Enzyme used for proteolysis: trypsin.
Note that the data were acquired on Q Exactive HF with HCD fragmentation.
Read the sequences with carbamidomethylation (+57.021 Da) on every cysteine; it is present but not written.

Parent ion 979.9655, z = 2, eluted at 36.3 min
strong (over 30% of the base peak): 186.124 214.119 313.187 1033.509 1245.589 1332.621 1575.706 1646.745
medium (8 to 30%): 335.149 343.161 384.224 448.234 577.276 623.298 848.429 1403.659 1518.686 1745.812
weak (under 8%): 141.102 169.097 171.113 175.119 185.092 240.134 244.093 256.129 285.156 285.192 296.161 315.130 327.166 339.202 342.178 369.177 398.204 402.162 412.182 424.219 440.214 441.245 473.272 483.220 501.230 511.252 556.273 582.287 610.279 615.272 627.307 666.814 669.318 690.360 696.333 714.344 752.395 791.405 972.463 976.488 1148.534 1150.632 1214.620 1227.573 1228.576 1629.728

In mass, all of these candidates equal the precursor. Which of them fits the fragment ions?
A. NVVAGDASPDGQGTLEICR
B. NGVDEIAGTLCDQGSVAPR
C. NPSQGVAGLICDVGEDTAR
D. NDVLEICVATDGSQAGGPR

Selected: A, NVVAGDASPDGQGTLEICR.

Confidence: 99%
Labelled peaks: 171.11 -> internal-VA, 175.12 -> y1, 185.09 -> internal-SP, 186.12 -> a2, 214.12 -> b2, 244.09 -> internal-AGD, 256.13 -> internal-ASP, 285.19 -> a3, 296.16 -> b3-NH3, 313.19 -> b3, 315.13 -> internal-AGDA, 335.15 -> y2, 343.16 -> internal-VAGD, 384.22 -> b4, 424.22 -> b5-NH3, 441.25 -> b5, 448.23 -> y3, 556.27 -> b6, 577.28 -> y4, 610.28 -> b7-NH3, 623.30 -> y11++, 627.31 -> b7, 666.81 -> y12++, 690.36 -> y5, 696.33 -> b8-H2O, 714.34 -> b8, 791.41 -> y6, 848.43 -> y7, 976.49 -> y8, 1033.51 -> y9, 1148.53 -> y10, 1227.57 -> y11-H2O, 1228.58 -> y11-H2O 13C, 1245.59 -> y11, 1332.62 -> y12, 1403.66 -> y13, 1518.69 -> y14, 1575.71 -> y15, 1629.73 -> y16-NH3, 1646.75 -> y16, 1745.81 -> y17